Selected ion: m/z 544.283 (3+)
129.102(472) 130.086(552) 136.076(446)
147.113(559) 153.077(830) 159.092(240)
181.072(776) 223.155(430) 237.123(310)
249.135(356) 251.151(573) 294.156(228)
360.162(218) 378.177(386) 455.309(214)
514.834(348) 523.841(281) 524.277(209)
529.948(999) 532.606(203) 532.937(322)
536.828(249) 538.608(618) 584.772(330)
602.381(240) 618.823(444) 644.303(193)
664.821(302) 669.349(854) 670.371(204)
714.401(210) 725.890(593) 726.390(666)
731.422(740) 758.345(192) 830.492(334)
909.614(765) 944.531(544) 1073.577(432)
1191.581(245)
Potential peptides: {"[Carbamyl]-HLTYENVERWLK": "99%"}
Calculated mass: 1629.8263 Da
Backbone bonds with an ion: 9 of 11
Residues whose order the peaks leave open: R9-L11
Fragment matches: 129.10 (y1-H2O+), 130.09 (y1-NH3+), 136.08 (Y immonium), 147.11 (y1+), 153.08 (a1+), 159.09 (W immonium), 181.07 (b1+), 294.16 (b2+), 538.61 (parent-NH3+++), 584.77 (b9-NH3++), 602.38 (y4+), 618.82 (y9++), 669.35 (y10++), 714.40 (y5-NH3+), 725.89 (y11++), 726.39 (y11++ M+1), 731.42 (y5+), 830.49 (y6+), 944.53 (y7+), 1073.58 (y8+)

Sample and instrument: Species: Homo sapiens. Recorded for this sample: strain: U2OS; treatment: hydroxyurea; time: 24 h; extract: His10-SUMO-2 conjugate purification (denaturing). Proteins were proteolysed with trypsin. Fragment ions were generated by HCD.